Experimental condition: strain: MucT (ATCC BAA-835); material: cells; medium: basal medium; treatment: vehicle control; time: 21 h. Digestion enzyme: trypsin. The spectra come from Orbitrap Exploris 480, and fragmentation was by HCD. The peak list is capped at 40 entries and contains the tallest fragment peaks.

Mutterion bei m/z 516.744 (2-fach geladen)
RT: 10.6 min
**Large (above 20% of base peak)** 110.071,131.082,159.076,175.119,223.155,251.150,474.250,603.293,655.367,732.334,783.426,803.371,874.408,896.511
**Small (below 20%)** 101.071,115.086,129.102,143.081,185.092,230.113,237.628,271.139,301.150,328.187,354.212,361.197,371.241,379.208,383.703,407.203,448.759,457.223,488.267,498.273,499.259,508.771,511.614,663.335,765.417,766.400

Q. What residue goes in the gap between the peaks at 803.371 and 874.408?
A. gap=71.037; residue=alanine (A); residue mass=71.037

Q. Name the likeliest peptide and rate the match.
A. SAAAEEPAMR - 99%

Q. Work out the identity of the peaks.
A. 175.12 is y1, 474.25 is y4, 603.29 is y5, 732.33 is y6, 803.37 is y7, 874.41 is y8, 159.08 is b2, 230.11 is b3, 301.15 is b4, 457.22 is y4-NH3, 131.08 is a2
Looks chimeric with: HIQHFPVR, 2+, precursor 517.29. Ions: 251.15 is b2, 371.24 is y3, 379.21 is b3, 655.37 is y5, 663.34 is b5, 783.43 is y6, 896.51 is y7